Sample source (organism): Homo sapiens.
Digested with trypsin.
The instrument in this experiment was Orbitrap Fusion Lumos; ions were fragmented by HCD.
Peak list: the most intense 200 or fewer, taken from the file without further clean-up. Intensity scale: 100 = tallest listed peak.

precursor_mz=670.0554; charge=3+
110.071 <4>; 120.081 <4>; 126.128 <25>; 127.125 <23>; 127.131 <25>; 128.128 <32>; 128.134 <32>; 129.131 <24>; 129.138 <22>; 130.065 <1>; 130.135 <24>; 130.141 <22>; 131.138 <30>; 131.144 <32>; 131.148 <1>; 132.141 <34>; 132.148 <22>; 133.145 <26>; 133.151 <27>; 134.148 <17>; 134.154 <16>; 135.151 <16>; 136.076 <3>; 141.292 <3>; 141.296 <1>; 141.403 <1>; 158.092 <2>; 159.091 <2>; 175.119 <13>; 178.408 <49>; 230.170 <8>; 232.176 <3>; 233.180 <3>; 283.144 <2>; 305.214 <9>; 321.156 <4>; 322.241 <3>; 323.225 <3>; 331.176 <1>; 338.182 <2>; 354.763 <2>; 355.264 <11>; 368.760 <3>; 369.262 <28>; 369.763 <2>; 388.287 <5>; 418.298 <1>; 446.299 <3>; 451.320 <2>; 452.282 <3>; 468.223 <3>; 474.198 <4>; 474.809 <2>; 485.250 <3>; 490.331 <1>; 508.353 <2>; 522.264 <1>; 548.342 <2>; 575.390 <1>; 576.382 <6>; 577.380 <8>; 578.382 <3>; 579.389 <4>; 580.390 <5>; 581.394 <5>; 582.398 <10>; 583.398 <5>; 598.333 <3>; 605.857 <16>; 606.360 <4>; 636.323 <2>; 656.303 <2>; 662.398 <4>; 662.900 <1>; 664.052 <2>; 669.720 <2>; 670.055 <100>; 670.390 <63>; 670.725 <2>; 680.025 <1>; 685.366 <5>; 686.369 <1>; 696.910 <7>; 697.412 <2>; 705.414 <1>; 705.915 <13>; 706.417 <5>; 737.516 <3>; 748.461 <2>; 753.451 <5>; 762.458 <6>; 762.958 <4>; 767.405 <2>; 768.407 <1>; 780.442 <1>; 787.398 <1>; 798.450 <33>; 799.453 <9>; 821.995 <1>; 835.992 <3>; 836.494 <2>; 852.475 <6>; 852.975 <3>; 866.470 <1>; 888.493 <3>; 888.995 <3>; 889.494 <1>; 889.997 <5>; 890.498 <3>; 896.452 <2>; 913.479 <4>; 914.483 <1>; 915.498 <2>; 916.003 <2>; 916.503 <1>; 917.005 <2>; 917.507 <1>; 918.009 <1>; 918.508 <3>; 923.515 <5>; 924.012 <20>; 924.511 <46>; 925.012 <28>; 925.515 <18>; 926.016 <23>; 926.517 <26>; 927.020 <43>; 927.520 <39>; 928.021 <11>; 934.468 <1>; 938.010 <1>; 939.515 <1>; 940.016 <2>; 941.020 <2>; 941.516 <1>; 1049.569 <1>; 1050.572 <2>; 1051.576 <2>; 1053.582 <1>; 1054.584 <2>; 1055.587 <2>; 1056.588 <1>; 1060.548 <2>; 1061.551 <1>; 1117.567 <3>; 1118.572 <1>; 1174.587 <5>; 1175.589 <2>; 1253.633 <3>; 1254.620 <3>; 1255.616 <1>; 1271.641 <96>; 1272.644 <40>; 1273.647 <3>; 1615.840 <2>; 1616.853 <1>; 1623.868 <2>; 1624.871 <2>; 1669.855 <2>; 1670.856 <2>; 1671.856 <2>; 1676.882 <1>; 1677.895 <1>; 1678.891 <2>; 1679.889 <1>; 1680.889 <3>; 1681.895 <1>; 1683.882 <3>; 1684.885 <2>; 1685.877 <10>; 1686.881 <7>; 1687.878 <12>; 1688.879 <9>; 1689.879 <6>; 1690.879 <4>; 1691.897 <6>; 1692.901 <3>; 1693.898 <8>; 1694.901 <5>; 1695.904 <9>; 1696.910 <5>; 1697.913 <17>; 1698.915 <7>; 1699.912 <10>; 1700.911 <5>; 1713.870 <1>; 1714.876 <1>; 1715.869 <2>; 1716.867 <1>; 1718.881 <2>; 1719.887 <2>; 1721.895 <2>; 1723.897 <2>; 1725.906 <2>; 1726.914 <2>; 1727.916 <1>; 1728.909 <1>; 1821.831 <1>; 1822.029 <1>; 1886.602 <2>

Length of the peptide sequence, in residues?
Its length is 12 residues.

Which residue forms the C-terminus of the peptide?
Arginine, written R.

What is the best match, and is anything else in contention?
[+304.2071]-K[+304.2071]PGGFDISLFYR [high, 99%]

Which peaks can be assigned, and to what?
imm(F) (120.081), reporter ion (126.128), reporter ion (127.125), reporter ion (127.131), reporter ion (128.128), reporter ion (128.134), reporter ion (129.131), reporter ion (129.138), reporter ion (130.135), reporter ion (130.141), reporter ion (131.138), reporter ion (131.144), reporter ion (131.148), reporter ion (132.141), reporter ion (132.148), reporter ion (133.145), reporter ion (133.151), reporter ion (134.148), reporter ion (134.154), reporter ion (135.151), imm(Y) (136.076), y1-17 (158.092), y1 (175.119), intact tag (305.214), y2-17 (321.156), y2 (338.182), b1(2+) (369.262), b1(2+) iso1 (369.763), b3(2+) (446.299), y3-17 (468.223), internal-PGGFD (474.198), b4(2+) (474.809), y3 (485.250), y8-17(2+) (522.264), b5(2+) (548.342), y4 (598.333), b6(2+) (605.857), b6(2+) iso1 (606.360), y11(2+) (636.323), b7(2+) (662.398), b7(2+) iso1 (662.900), precursor-18(3+) (664.052), precursor(3+) (670.055), precursor(3+) iso1 (670.390), precursor(3+) iso2 (670.725), y5 (685.366), y5 iso1 (686.369), b8-18(2+) (696.910), b8-18(2+) iso1 (697.412), b8(2+) (705.915), b8(2+) iso1 (706.417), b1 (737.516), b9-18(2+) (753.451), b9(2+) (762.458), b9(2+) iso1 (762.958), y6-18 (780.442), y6 (798.450), y6 iso1 (799.453), b10(2+) (835.992), b10(2+) iso1 (836.494), y7-17 (896.452), y7 (913.479), y7 iso1 (914.483), y8 (1060.548), y8 iso1 (1061.551), y9 (1117.567), y9 iso1 (1118.572), y10 (1174.587), y10 iso1 (1175.589), y11-18 (1253.633), y11-17 (1254.620), y11-17 iso1 (1255.616), y11 (1271.641), y11 iso1 (1272.644), y11 iso2 (1273.647)

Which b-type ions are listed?
b1, b3, b4, b5, b6, b7, b8, b9 and b10.

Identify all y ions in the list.
y1, y2, y3, y4, y5, y6, y7, y8, y9, y10 and y11.

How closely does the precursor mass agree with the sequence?
Against the calculated m/z of 670.0552, the error is +0.2 ppm.

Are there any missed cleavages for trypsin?
It has none.